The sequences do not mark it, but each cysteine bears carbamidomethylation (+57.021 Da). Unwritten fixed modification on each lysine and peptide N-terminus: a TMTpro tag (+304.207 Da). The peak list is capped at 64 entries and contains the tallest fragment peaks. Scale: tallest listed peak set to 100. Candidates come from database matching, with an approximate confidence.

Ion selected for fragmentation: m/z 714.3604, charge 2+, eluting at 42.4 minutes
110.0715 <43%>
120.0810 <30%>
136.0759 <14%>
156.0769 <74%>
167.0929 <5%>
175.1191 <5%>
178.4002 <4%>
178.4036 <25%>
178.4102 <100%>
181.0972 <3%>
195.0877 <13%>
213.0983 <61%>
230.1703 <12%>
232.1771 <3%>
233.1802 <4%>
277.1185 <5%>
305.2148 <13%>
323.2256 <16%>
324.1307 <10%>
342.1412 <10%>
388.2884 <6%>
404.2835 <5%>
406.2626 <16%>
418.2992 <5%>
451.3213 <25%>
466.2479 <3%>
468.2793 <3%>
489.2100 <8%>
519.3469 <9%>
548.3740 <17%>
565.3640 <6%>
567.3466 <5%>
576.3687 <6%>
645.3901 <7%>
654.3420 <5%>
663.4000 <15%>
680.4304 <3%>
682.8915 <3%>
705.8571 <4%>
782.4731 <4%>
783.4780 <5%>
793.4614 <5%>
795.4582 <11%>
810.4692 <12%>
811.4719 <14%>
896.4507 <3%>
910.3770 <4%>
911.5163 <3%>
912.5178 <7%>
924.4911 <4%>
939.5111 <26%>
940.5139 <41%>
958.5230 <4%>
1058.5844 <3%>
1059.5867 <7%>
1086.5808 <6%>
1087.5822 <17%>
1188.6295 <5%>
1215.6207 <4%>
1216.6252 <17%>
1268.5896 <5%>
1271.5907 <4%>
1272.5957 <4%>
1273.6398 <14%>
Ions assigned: 156.0769 y1, 213.0983 y2, 342.1412 y3, 489.2100 y4, 406.2626 b1, 519.3469 b2, 576.3687 b3, 663.4000 b4, 810.4692 b5, 939.5111 b6, 1086.5808 b7, 1215.6207 b8, 195.0877 y2-H2O, 324.1307 y3-H2O, 645.3901 b4-H2O, 548.3740 a3, 782.4731 a5, 911.5163 a6, 1058.5844 a7, 277.1185 internal-FE, 110.0715 imm(H), 120.0810 imm(F), 305.2148 cleaved tag
Hits:
1) TLGSFEFEGH (confidence 0.99)
Calculated mass: 1426.7053 Da | Source protein: Serine/threonine-protein kinase mTOR (MTOR, P42345) | Measured neutral mass: 1426.706 Da | Stretches of unproven order: none

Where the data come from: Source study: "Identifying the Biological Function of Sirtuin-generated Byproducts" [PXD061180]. Organism: Homo sapiens. Experimental condition: strain: HCT116; material: cell lysate; extract: soluble fraction after 48-58 °C heat gradient; multiplexed treatments: water control, O-acetyl-ADP-ribose, ADP-ribose, nicotinamide, NAD, AMP (1 mM each). Digestion: trypsin. Spectra were recorded on Orbitrap Fusion Lumos using HCD fragmentation.